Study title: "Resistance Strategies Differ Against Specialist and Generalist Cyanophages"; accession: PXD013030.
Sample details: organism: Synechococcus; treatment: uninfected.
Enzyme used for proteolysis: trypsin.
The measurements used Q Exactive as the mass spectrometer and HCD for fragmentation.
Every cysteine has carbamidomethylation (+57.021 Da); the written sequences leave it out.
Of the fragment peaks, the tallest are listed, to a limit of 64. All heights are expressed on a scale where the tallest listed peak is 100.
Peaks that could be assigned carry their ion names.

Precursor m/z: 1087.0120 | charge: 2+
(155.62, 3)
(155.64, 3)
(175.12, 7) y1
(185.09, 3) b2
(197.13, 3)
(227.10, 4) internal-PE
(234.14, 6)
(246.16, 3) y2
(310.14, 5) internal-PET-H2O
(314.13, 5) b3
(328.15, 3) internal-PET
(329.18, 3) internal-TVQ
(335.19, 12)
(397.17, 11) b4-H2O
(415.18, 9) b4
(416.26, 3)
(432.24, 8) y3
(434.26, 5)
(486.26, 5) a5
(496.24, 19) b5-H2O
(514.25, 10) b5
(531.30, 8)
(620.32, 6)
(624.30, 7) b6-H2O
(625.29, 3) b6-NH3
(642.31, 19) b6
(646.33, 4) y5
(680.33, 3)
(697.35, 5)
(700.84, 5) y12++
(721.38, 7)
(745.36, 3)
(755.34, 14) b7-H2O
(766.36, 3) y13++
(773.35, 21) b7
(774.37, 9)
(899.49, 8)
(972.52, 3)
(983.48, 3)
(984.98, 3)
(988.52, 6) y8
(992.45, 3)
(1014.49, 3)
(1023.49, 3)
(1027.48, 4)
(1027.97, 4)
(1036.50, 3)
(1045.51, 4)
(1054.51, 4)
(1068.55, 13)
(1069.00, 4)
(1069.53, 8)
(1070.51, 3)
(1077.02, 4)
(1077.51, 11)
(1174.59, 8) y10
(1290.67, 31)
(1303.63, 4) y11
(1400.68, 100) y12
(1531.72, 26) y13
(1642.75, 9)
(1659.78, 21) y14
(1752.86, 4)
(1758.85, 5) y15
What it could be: {"SPETVQMPEGETIQDVWAR": 0.99}
Monoisotopic mass: 2172.0157 Da; Mass error: -2.9 ppm; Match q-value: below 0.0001; Observed mass: 2172.009 Da